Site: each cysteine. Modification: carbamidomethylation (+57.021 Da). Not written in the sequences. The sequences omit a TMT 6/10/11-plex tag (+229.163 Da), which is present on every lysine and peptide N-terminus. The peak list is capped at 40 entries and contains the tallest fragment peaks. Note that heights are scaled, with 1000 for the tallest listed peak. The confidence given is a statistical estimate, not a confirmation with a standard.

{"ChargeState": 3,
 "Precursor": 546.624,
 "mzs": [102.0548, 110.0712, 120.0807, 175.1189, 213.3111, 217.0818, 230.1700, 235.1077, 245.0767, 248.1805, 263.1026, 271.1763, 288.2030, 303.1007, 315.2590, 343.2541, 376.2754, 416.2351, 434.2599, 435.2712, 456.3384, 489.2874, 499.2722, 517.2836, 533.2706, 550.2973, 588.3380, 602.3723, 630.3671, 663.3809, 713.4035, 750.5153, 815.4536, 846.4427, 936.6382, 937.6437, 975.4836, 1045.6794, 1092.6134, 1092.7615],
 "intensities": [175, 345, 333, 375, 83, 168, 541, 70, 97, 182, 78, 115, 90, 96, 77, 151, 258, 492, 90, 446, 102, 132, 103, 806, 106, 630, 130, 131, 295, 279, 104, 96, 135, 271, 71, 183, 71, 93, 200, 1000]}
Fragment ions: 175.1189 is y1, 288.2030 is y2, 435.2712 is y3, 550.2973 is y4, 663.3809 is y5, 416.2351 is b2, 517.2836 is b3, 630.3671 is b4, 846.4427 is b6, 975.4836 is b7, 271.1763 is y2-NH3, 533.2706 is y4-NH3, 499.2722 is b3-H2O, 713.4035 is b5-H2O, 489.2874 is a3, 602.3723 is a4, 217.0818 is internal DT, 235.1077 is internal N[Deamidated]F-CO, 245.0767 is internal DE, 263.1026 is internal N[Deamidated]F, 102.0548 is imm E, 120.0807 is imm F, 230.1700 is intact tag
Peptide candidates:
1. ADTLTDEIN[Deamidated]FLR [99%]
Mods: deamidation on N9 | Calculated monoisotopic mass: 1636.8511 Da | Observed mass: 1636.850 Da | Stretches of unproven order: A1-D2, T5-D6

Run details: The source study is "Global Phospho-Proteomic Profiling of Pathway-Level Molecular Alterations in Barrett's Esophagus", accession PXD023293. Sample species: Homo sapiens. Experimental condition: material: esophageal biopsy; multiplexed: Barrett's esophagus, paired adjacent normal and non-Barrett's control biopsies. The sample was digested using trypsin. Acquisition instrument: Q Exactive HF-X. Where isotope peaks gave a fragment's charge, it was converted to its singly charged m/z.